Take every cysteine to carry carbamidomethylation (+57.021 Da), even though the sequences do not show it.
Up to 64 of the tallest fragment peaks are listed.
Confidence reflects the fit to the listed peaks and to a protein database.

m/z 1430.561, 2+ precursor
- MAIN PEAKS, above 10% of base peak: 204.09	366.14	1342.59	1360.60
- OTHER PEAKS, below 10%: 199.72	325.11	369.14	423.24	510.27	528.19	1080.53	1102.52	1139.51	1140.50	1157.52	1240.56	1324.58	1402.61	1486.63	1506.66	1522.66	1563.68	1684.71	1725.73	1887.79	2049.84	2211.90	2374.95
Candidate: EEQFNSTFR carrying about 1703 Da of N-glycan of unsettled composition
ID confidence: fairly confident
Lower-ranked matches: -
Neutral mass: 2859.107 Da
Peak assignments:
HexNAc: 204.09
HexHexNAc: 366.14
b3-H2O: 369.14
y3: 423.24
y4: 510.27
Hex2HexNAc: 528.19
Y0: 1157.52
Y1: 1360.60
Y2: 1563.68
Y3: 1725.73
Y4: 1887.79
Y5: 2049.84

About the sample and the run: Derived from Homo sapiens. The sample: strain: U2OS expressing HA-RelA; material: HA-RelA immunoprecipitate from cell lysate; genotype: stable HA-RelA expression; extract: TiO2 phosphopeptide enrichment; medium: DMEM with 10% fetal bovine serum. Proteins were cut into peptides with trypsin. The instrument was Q Exactive HF, and the fragmentation method was CID.